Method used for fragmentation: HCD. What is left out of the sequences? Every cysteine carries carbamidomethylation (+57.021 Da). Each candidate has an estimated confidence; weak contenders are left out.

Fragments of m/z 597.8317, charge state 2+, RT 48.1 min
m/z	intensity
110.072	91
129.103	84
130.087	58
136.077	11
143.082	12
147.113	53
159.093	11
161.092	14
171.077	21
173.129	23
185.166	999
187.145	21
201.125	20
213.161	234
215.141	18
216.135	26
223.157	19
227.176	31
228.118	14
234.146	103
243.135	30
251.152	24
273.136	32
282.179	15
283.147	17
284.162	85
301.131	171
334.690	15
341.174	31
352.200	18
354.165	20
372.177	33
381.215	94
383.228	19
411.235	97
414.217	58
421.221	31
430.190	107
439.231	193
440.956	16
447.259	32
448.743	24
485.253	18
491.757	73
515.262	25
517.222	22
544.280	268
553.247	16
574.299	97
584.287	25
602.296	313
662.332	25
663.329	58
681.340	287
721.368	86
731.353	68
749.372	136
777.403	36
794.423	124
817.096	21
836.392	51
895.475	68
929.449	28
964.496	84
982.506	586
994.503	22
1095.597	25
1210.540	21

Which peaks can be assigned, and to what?
  147.113 y1 +K
  234.146 y2 +S
  381.215 y3 +F
  544.280 y4 +Y
  681.340 y5 +H
  341.174 y5²⁺
  794.423 y6 +L
  895.475 y7 +T
  982.506 y8 +S
  491.757 y8²⁺
  1095.597 y9 +I
  213.161 b2 +VI
  129.103 y1-H2O
  130.087 y1-NH3
  216.135 y2-H2O
  663.329 y5-H2O
  777.403 y6-NH3
  439.231 y7-H2O²⁺
  964.496 y8-H2O
  282.179 b3-H2O
  383.228 b4-H2O
  185.166 a2
  173.129 int IS-CO
  187.145 int TL-CO
  201.125 int IS
  215.141 int TL
  223.157 int LH-CO
  251.152 int LH
  273.136 int HY-CO
  301.131 int HY
  352.200 int TLH
  414.217 int LHY
  515.262 int TLHY
  110.072 imm(H)
  136.077 imm(Y)

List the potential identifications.
VISTLHYFSK 99%

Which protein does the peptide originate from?
DCC-interacting protein 13-beta (APPL2, Q8NEU8), residues 82 to 91.